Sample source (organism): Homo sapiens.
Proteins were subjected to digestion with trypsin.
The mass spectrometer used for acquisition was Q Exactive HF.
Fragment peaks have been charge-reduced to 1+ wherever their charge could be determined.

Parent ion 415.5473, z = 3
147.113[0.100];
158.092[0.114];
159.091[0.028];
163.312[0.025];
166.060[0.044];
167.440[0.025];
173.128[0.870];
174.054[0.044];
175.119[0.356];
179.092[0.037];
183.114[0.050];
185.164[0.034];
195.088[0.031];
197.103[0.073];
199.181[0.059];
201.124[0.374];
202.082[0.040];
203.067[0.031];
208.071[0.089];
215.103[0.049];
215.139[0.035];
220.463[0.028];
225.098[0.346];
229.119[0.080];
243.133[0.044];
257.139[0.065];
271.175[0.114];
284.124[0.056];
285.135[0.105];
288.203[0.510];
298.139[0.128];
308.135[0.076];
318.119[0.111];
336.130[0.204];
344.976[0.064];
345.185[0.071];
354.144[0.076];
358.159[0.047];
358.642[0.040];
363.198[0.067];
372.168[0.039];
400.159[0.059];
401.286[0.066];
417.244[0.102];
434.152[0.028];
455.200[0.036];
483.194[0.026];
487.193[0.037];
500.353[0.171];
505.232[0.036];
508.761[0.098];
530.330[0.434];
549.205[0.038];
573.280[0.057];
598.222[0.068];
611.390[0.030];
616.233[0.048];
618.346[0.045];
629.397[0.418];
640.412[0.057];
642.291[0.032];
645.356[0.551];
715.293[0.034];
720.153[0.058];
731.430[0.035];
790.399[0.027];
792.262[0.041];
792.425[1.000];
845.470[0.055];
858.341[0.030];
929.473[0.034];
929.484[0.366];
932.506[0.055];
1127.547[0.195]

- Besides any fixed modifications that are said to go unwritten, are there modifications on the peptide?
  No reportable modification.

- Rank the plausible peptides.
  1. VESHFDLELR (0.99)

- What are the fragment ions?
  y1	175.119
y2	288.203
y3	417.244
y4	530.330
y5	645.356
y6	792.425
y7	929.484
y8++	508.761
y9++	573.280
b2	229.119
b6++	358.159
y1-NH3	158.092
y2-NH3	271.175
y9-H2O	1127.547
b3-H2O	298.139
a2	201.124
int. SH-CO	197.103
int. LE-CO	215.139
int. SH	225.098
int. LE	243.133
int. HF-CO	257.139
int. HF	285.135
int. SHF	372.168
int. HFD	400.159
int. SHFD	487.193
int. FDLE	505.232

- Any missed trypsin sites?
  No missed cleavages.

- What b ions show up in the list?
  b2 and b6.

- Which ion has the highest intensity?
  m/z 792.425 corresponds to y6, i.e. the last 6 residues (FDLELR), charge 1+.

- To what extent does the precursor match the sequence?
  m/z calculated: 415.5472. Resulting error: +0.3 ppm.